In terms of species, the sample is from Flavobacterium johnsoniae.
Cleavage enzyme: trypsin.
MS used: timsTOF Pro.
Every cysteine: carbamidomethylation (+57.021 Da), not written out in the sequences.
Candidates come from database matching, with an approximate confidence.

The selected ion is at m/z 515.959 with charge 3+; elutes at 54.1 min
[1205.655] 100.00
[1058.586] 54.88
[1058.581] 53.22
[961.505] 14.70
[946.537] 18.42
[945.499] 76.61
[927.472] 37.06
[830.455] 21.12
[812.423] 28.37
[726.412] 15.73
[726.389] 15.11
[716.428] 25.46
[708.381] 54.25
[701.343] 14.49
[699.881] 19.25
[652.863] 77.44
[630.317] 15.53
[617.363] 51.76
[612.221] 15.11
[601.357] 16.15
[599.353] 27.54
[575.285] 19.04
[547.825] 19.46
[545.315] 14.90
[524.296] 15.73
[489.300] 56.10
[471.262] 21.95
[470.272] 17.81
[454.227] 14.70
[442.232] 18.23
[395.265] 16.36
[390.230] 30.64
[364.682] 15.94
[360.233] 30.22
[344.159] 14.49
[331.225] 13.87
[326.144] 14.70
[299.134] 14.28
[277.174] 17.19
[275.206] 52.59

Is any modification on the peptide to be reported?
None.

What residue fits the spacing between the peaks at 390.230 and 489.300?
The spacing of 99.070 matches valine (V), whose residue mass is 99.068.

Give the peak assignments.
275.206 -> y2 +KK, 390.230 -> y3 +D, 489.300 -> y4 +V, 617.363 -> y5 +Q, 716.428 -> y6 +V, 945.499 -> y8 +DN, 1058.586 -> y9 +I, 1205.655 -> y10 +F, 652.863 -> y11 2+ +V, 830.455 -> b7, 599.353 -> y5-H2O, 927.472 -> y8-H2O, 708.381 -> y12-NH3 2+, 470.272 -> b4-H2O, 471.262 -> b4-NH3, 812.423 -> b7-H2O, 442.232 -> internal IDNV

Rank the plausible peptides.
IQVFIDNVQVDKK
Confidence: 0.98